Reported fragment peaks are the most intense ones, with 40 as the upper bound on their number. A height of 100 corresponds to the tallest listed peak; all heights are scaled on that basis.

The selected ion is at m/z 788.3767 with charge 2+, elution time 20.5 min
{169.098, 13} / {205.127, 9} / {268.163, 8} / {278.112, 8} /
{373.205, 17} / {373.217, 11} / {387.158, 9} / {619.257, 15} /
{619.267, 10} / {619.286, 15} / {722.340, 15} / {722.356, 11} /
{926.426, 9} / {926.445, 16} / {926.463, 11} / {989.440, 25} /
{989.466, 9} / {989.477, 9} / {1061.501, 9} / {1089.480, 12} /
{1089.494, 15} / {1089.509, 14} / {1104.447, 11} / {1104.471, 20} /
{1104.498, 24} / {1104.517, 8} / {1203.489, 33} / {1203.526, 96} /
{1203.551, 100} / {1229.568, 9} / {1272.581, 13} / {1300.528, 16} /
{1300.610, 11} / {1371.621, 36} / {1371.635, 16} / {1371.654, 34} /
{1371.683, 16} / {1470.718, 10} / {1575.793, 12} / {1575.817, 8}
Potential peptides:
  VDGDVVHGFYNPAVS - 0.99
PTMs: none; Chemical formula: C71H102N18O23; Theoretical neutral mass: 1574.7365 Da; Error: +1.5 ppm; Intensity explained: 28%; Protein: Calcium-transporting ATPase type 2C member 1 (ATP2C1, P98194); Position in protein: 388-402; Order not shown by the fragments: V1-D4, V5-H7, G8-F9
Labelled peaks: 373.205 [y4] | 387.158 [b4] | 722.340 [b7] | 926.445 [b9] | 1089.494 [b10] | 1203.551 [b11] | 1300.610 [b12] | 1371.635 [b13] | 1470.718 [b14]

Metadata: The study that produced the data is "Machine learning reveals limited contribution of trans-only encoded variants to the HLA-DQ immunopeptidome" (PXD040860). Material from Homo sapiens was analysed. Experimental condition: run type: fraction series; strain: IHW09072; material: HLA-homozygous B lymphoblastoid cells; medium: RPMI with 15% fetal bovine serum and sodium pyruvate; extract: HLA-DQ-bound peptides (SPVL3 antibody affinity eluate); fraction: RP-HPLC fraction 21. The peptides under study were measured in the absence of a protease digestion step. Instrument | TripleTOF 5600.